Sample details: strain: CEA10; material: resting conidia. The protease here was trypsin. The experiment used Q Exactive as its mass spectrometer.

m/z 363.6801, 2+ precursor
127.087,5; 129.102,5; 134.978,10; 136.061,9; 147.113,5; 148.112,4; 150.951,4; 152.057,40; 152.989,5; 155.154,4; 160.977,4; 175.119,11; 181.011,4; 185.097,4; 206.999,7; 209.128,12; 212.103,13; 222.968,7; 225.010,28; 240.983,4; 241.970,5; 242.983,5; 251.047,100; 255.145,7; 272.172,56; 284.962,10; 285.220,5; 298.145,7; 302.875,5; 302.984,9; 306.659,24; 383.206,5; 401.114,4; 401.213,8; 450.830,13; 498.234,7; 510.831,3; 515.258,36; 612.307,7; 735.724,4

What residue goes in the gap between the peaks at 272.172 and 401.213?
The match is glutamate (E): gap 129.041, residue mass 129.043.

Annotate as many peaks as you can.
{"175.119": "y1 +R", "272.172": "y2 +P", "401.213": "y3 +E", "515.258": "y4 +N", "612.307": "y5 +P", "306.659": "y5++", "212.103": "b3 +GGP", "255.145": "y2-NH3", "383.206": "y3-H2O", "498.234": "y4-NH3", "298.145": "y5-NH3++"}

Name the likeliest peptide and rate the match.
{"GGPNEPR": "very strong, 99%"}

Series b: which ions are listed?
b3.

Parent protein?
Probable beta-glucosidase A (bglA, Q4WJJ3, Aspergillus fumigatus), residues 801 to 807.

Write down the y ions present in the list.
y1, y2, y3, y4 and y5.